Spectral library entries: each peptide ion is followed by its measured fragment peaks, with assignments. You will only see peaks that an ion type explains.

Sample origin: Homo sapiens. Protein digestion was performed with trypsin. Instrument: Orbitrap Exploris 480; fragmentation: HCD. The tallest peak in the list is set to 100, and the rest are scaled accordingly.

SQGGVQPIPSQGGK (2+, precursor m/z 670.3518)
129.102 = 9 y1-H2O
130.086 = 3 y1-NH3
199.071 = 4 b2-NH3
214.118 = 9 int. GGV
216.098 = 25 b2
261.156 = 6 y3
273.120 = 6 b3
313.114 = 5 b4-NH3
313.150 = 4 int. PSQ
330.141 = 8 b4
342.177 = 5 int. QGGV
401.215 = 9 a5
412.184 = 4 b5-NH3
429.209 = 7 b5
447.246 = 5 y9-H2O 2+
476.247 = 5 y5
539.256 = 4 b6-H2O
555.288 = 5 y6-H2O
557.268 = 4 b6
573.299 = 100 y6
686.388 = 4 y7
767.406 = 2 b8
783.436 = 57 y8
893.483 = 8 y9-H2O
894.468 = 24 y9-NH3
911.495 = 4 y9
1010.568 = 2 y10
1067.586 = 3 y11
1107.584 = 3 y12-NH3
1124.607 = 13 y12
ID confidence: 99%

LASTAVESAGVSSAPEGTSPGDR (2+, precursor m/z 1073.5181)
157.133 = 4 a2
171.112 = 3 int. AV
173.092 = 3 int. TA
175.119 = 25 y1
185.129 = 9 b2
224.103 = 4 int. SPG-H2O
229.118 = 4 int. VE
242.113 = 12 int. SPG
254.150 = 5 b3-H2O
260.124 = 6 int. AST
272.160 = 9 b3
331.161 = 12 int. ASTA
355.196 = 11 b4-H2O
359.193 = 7 int. STAV
373.208 = 6 b4
426.235 = 13 b5-H2O
444.215 = 29 y4
525.304 = 9 b6-H2O
531.251 = 18 y5
543.314 = 10 b6
632.298 = 4 y6
654.346 = 4 b7-H2O
672.358 = 6 b7
689.322 = 28 y7
741.377 = 6 b8-H2O
759.388 = 4 b8
812.410 = 4 b9-H2O
869.437 = 6 b10-H2O
887.450 = 7 b10
915.416 = 93 y9
968.497 = 3 b11-H2O
986.447 = 25 y10
1142.499 = 4 y12-H2O
1160.518 = 100 y12
1259.587 = 25 y13
1298.598 = 4 y14-H2O
1316.609 = 82 y14
1387.646 = 35 y15
1456.669 = 4 y16-H2O
1474.677 = 51 y16
1585.708 = 8 y17-H2O
1603.719 = 50 y17
1684.802 = 2 b19-H2O
1685.776 = 2 y18-NH3
1773.826 = 5 y19
ID confidence: 99%

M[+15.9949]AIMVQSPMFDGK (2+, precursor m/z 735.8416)
120.081 = 23 immonium F
129.102 = 37 y1-H2O
191.085 = 70 a2
204.134 = 35 y2
219.080 = 96 b2
268.165 = 37 b3-CH4SO
304.169 = 16 a3
319.161 = 27 y3
332.164 = 100 b3
466.232 = 19 y4
694.323 = 32 y6
781.351 = 14 y7
891.406 = 5 y8-H2O
892.390 = 11 y8-NH3
909.414 = 5 y8
1008.485 = 6 y9
ID confidence: 99%

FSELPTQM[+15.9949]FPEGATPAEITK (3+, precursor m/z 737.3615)
120.081 = 100 immonium F
129.102 = 17 y1-H2O
130.086 = 9 y1-NH3
147.113 = 20 y1
199.108 = 19 int. PT
207.113 = 18 a2
217.097 = 28 b2-H2O
227.102 = 18 int. PE
235.107 = 19 b2
248.160 = 14 y2
298.139 = 20 int. PAE
327.166 = 20 int. PTQ
329.692 = 11 y6 2+
330.166 = 10 int. SEL
346.139 = 52 b3-H2O
361.244 = 10 y3
364.150 = 36 b3
411.226 = 11 int. PAEI
449.240 = 8 a4
474.200 = 28 int. PTQM[+15.9949]
477.234 = 16 b4
557.295 = 16 y11 2+
621.269 = 16 int. PTQM[+15.9949]F
658.377 = 62 y6
759.426 = 16 y7
867.425 = 11 y16 2+
887.485 = 34 y9
932.426 = 6 b8-H2O
950.428 = 10 b8
998.512 = 6 y10-H2O
1016.526 = 20 y10
1095.570 = 8 y11-H2O
1113.576 = 76 y11
1260.646 = 11 y12
1343.689 = 3 y13-CH4SO
1407.682 = 4 y13
ID confidence: 99%